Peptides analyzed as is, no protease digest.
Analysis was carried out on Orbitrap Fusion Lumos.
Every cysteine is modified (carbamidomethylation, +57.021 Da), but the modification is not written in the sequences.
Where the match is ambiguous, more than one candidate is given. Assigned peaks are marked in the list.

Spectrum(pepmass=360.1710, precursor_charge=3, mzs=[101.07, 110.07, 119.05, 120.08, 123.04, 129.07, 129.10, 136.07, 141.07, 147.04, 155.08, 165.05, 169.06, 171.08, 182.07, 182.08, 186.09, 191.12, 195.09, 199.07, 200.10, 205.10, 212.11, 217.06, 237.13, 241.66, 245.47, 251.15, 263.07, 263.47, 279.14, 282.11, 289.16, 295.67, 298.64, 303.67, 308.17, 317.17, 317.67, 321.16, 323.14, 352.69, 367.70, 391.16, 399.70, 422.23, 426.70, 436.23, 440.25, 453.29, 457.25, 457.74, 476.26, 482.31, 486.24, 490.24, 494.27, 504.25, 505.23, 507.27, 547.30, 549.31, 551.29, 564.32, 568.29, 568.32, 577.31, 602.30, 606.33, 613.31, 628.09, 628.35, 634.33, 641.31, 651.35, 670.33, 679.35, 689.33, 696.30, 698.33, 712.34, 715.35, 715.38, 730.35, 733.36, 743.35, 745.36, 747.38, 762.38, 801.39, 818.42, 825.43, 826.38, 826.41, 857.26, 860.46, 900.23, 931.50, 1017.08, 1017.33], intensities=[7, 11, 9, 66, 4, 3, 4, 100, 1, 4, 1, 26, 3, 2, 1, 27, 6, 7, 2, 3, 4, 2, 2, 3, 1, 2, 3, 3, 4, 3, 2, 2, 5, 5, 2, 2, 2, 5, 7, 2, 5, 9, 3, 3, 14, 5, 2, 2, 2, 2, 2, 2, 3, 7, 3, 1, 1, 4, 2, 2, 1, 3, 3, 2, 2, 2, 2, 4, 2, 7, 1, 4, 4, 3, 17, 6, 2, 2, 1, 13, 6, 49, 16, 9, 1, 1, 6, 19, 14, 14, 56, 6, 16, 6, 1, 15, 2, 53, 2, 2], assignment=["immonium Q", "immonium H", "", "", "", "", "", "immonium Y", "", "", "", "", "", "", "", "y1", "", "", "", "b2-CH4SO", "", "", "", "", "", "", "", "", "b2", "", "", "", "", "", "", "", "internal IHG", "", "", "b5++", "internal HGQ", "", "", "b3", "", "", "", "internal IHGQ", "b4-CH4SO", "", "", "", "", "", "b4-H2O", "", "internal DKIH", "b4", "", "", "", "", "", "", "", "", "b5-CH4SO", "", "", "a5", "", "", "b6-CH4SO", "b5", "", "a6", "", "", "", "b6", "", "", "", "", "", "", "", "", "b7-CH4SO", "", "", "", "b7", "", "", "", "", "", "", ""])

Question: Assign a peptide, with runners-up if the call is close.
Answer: {"M(+15.99)DKIHGQAY": 0.99}

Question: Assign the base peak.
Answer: The peak at m/z 136.07 comes from immonium Y, that is, the immonium ion of tyrosine.

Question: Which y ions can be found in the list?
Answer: y1.